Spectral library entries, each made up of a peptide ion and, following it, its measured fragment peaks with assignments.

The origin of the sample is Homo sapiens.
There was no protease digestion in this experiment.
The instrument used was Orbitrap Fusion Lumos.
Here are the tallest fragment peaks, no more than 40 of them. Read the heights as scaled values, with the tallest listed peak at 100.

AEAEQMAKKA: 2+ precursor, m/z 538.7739
102.056=5.9 [E immonium]
129.103=49.2
133.061=7.1
173.093=16.1 [a2]
178.154=8.8
199.108=5.7
201.088=23.5 [b2]
213.124=17.2
218.151=6.1 [y2]
226.156=22.2
272.125=6.3 [b3]
310.177=43.7
357.189=7.2
403.718=9.4
417.283=5.1 [y4]
480.724=5.7
490.278=5.2
580.837=5.5
596.010=4.4
624.343=4.7
655.354=8.3
661.578=5.0
676.382=4.4 [y6]
719.410=7.3
744.104=4.1
766.423=77.5
787.414=8.0 [y7-H2O]
805.425=6.3 [y7]
806.428=13.6
819.476=4.1
845.465=16.7
863.472=33.1
876.463=59.1 [y8]
882.484=19.4
960.528=17.7
987.495=6.3 [b9]
1005.505=14.4 [y9]
1075.592=100.0
1076.543=74.8 [prec]
1252.638=7.9
Confidence: almost certain, 99%

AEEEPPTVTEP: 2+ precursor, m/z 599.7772
110.072=19.6
116.071=61.6 [y1]
120.081=13.6
129.103=60.2
136.076=17.6
173.093=14.9 [a2]
178.152=14.7
184.074=13.4
201.088=28.5 [b2]
215.140=25.7
227.103=21.6 [y2-H2O]
231.098=14.7
259.093=26.3
295.095=32.3
330.131=14.7 [b3]
341.100=34.7
459.174=16.7 [b4]
478.267=22.5
607.311=22.6
625.321=35.5 [y6-H2O]
740.386=55.4 [y7]
754.329=14.8 [b7]
767.375=25.1
835.387=13.1 [b8-H2O]
841.496=13.6
853.397=38.4 [b8]
876.444=28.6
887.408=17.9
904.434=100.0
919.436=34.9
936.434=25.7 [b9-H2O]
941.455=26.8
954.445=20.9 [b9]
986.411=14.7
989.524=14.7
1017.508=19.7
1065.479=13.4 [b10-H2O]
1066.505=13.6
1070.499=27.0
1083.488=31.6 [b10]
Confidence: almost certain, 99%

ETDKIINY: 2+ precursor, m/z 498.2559
120.081=5.1
129.103=26.7
136.076=58.2 [Y immonium]
165.055=14.1
178.151=6.7
182.082=47.5 [y1]
184.074=5.6
185.093=7.8
187.145=9.8
203.103=5.6 [a2]
213.088=5.3 [b2-H2O]
228.135=6.1 [internal IN]
244.130=7.5 [internal DK]
261.088=5.9
262.072=11.6
279.098=22.8 [y2-NH3]
296.125=26.1 [y2]
357.214=4.8 [internal DKI]
456.210=21.6 [b4-H2O]
474.221=6.9 [b4]
541.300=16.3
551.284=25.0
553.227=6.3
569.295=100.0 [b5-H2O]
587.305=18.8 [b5]
654.384=28.1
666.312=11.2
682.379=48.9 [b6-H2O]
700.390=16.4 [b6]
748.390=5.4 [y6-NH3]
765.416=17.3 [y6]
779.396=12.7
781.386=17.6
796.422=11.4 [b7-H2O]
797.407=22.9 [b7-NH3]
814.434=7.0 [b7]
815.418=20.5
819.405=5.3
866.465=5.5 [y7]
995.577=8.0
Confidence: almost certain, 99%

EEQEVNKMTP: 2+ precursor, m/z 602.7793
101.071=11.0 [Q immonium]
102.055=19.4 [a1]
110.072=9.9
116.071=100.0 [y1]
120.081=9.9
129.103=86.9
130.050=17.9
136.076=13.4
178.151=14.7
217.119=28.5 [y2]
231.098=17.2 [a2]
241.083=32.0 [b2-H2O]
250.119=28.4
258.109=11.4 [internal EQ]
278.114=22.2
311.146=10.8
326.136=11.4
369.142=28.4 [b3-H2O]
475.235=14.6 [internal NKMT]
498.185=26.1 [b4-H2O]
516.195=14.3 [b4]
574.303=13.8
597.254=14.2 [b5-H2O]
615.265=10.9 [b5]
703.347=18.1
757.437=9.1
831.406=12.4
857.402=13.5 [b7]
970.433=40.3 [b8-H2O]
988.444=47.2 [b8]
1004.486=16.3
1054.464=10.0
1071.480=57.0 [b9-H2O]
1089.491=84.1 [b9]
1168.543=12.3
1186.545=10.4
1204.536=12.2
1233.699=10.8
1514.856=18.6
1699.969=10.5
Confidence: almost certain, 98%

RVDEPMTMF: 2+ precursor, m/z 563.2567
104.053=22.3 [M immonium]
120.081=39.1 [F immonium]
129.102=15.9
136.076=37.3
165.055=9.8
166.087=26.7 [y1]
178.154=12.8
182.082=30.5
205.101=7.4 [internal MT-CO]
233.096=6.8 [internal MT]
233.165=21.2
249.160=26.2
261.160=6.7
297.128=14.3 [y2]
371.205=7.0 [b3]
436.257=21.7
500.248=23.3 [b4]
527.274=9.4
597.302=8.6 [b5]
617.332=9.5
618.335=17.5
700.348=8.0 [a6]
728.342=41.8 [b6]
785.365=13.4
794.426=7.1
801.396=17.4 [a7]
811.380=74.3 [b7-H2O]
812.437=15.3
829.391=100.0 [b7]
830.446=16.7
848.390=15.1
862.471=9.3
863.418=7.7
866.420=8.8
915.536=12.4
925.520=8.1
932.436=21.0 [a8]
943.531=23.5
960.431=46.6 [b8]
961.477=7.6
Confidence: almost certain, 99%

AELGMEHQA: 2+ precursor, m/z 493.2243
102.055=7.7 [E immonium]
110.072=4.0 [H immonium]
120.081=8.0
129.102=5.3
155.082=12.4
173.093=67.4 [a2]
178.152=8.1
201.087=76.9 [b2]
218.114=3.2 [y2]
233.114=3.2
267.109=4.4 [internal EH]
314.172=3.5 [b3]
355.173=17.9 [y3]
423.164=3.3
427.177=4.4
455.172=12.5 [internal GMEH]
466.206=3.2 [y4-H2O]
472.198=3.3
484.217=12.7 [y4]
540.261=6.1
553.274=3.2
556.285=11.3
568.256=12.2
583.231=20.9
585.283=4.4
615.257=14.3 [y5]
651.275=8.1
655.253=9.0 [y6-NH3]
657.323=14.4
672.279=94.6 [y6]
696.316=19.4
767.369=10.7
768.353=11.5
785.364=100.0 [y7]
820.311=4.1
828.353=4.7
856.346=5.4
896.402=5.7 [b8]
914.410=5.4 [y8]
957.394=7.9
Confidence: almost certain, 99%